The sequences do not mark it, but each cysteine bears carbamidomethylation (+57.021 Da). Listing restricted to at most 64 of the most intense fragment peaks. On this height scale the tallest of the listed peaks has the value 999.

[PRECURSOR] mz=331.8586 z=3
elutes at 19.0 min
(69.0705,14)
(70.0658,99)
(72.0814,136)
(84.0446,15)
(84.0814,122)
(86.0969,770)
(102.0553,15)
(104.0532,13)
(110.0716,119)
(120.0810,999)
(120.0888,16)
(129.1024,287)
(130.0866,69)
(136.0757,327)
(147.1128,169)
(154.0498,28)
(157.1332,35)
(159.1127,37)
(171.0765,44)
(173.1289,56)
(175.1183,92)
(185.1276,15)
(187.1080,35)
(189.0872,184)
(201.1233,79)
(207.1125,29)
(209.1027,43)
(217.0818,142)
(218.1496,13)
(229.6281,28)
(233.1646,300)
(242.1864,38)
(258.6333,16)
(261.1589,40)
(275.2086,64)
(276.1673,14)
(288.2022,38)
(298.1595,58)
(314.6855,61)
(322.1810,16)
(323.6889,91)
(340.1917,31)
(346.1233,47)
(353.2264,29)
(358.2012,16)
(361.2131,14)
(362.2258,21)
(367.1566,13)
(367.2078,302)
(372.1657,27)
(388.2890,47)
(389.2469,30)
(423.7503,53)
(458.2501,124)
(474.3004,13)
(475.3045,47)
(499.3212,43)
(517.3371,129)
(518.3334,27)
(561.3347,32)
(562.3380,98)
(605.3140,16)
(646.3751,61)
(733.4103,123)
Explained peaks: 147.1128 -> y(1) +K, 275.2086 -> y(2) +K, 388.2890 -> y(3) +L, 517.3371 -> y(4) +E, 646.3751 -> y(5) +E, 323.6889 -> y(5) 2+, 733.4103 -> y(6) +S, 367.2078 -> y(6) 2+, 423.7503 -> y(7) 2+ +I, 261.1589 -> b(2) +FI, 129.1024 -> y(1)-H2O, 130.0866 -> y(1)-NH3, 499.3212 -> y(4)-H2O, 314.6855 -> y(5)-H2O 2+, 358.2012 -> y(6)-H2O 2+, 233.1646 -> a(2), 173.1289 -> internal-IS-CO, 189.0872 -> internal-SE-CO, 201.1233 -> internal-IS, 217.0818 -> internal-SE, 242.1864 -> internal-LK, 346.1233 -> internal-SEE, 84.0446 -> immonium E-H2O, 84.0814 -> immonium K-NH3, 86.0969 -> immonium L/I, 102.0553 -> immonium E, 120.0810 -> immonium F
Sequence: FISEELKK (secure)
Molecular formula: C46H76N10O14
Theoretical neutral mass: 992.5542 Da
Share of listed intensity explained: 71%
Organism: Psylliodes chrysocephalus

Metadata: The sample was sourced from Psylliodes chrysocephalus. Conditions of this sample: material: whole body, adult females (pool of 4). Digestion protease: trypsin. Fragmentation by HCD; spectra measured on Q Exactive.